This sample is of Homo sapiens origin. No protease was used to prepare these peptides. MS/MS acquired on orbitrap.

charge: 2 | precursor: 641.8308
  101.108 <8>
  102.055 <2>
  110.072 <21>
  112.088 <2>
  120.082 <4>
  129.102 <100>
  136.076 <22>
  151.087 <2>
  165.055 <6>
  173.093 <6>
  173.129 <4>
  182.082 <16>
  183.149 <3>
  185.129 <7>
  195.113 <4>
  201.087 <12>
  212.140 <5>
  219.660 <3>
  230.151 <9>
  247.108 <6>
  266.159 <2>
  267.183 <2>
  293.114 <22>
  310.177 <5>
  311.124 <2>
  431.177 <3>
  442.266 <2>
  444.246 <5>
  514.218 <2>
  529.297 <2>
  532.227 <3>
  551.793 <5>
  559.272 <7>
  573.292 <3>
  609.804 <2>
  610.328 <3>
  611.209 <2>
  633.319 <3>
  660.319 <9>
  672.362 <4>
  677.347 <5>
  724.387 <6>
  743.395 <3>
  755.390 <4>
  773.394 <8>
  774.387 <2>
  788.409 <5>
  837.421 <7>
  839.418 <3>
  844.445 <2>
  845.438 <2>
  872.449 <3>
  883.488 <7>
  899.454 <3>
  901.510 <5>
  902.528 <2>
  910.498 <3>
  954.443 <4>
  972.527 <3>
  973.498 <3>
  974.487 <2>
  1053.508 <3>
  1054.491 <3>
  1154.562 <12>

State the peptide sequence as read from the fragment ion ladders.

The neutral mass calculated from the precursor m/z 641.8308 and charge 2+ is 1281.647 Da.

y series, C-terminal residue first, counted from water plus a proton (19.018):
y1 182.082: +163.064 = Y
y2 311.124: +129.042 = E
y? 724.387: +413.263 = a gap, left open
y? 839.418: +115.031 = D
y? 954.443: +115.025 = D
y? 1053.508: +99.065 = V
y? 1154.562: +101.054 = T
Whole peptide (MH+) minus the last y ion: 128.09 = K

b ions, from the N-terminus, starting at a proton (1.007):
b2 230.151: +229.144 = a gap that fits K + T (order open)
b4 444.246: +214.095 = a gap that fits D + V (order open)
b5 559.272: +115.026 = D
b6 660.319: +101.047 = T
b7 788.409: +128.090 = K
b8 901.510: +113.101 = L/I
Subtracting water and the last b ion from MH+: 363.13 = a gap, left open

Between the cleavages of b 901.510 and y 311.124, by the precursor mass: 71.03 = A

Result: KTVDDTKLAEY, 1281.645 Da (calculated). The mass differences alone cannot distinguish L from I.

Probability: 99%
Peak annotations: 136.076 = immonium Y, 293.114 = y2-18, 182.082 = y1, 1154.562 = y10, 230.151 = b2, 660.319 = b6, 101.108 = a1, 883.488 = b8-18, 559.272 = b5, 724.387 = y6, 788.409 = b7, 444.246 = b4, 901.510 = b8, 212.140 = b2-18, 954.443 = y8, 972.527 = b9, 1053.508 = y9, 431.177 = internal-TVDD, 839.418 = y7, 633.319 = precursor-17^2, 442.266 = internal-KLAE, 102.055 = immonium E, 311.124 = y2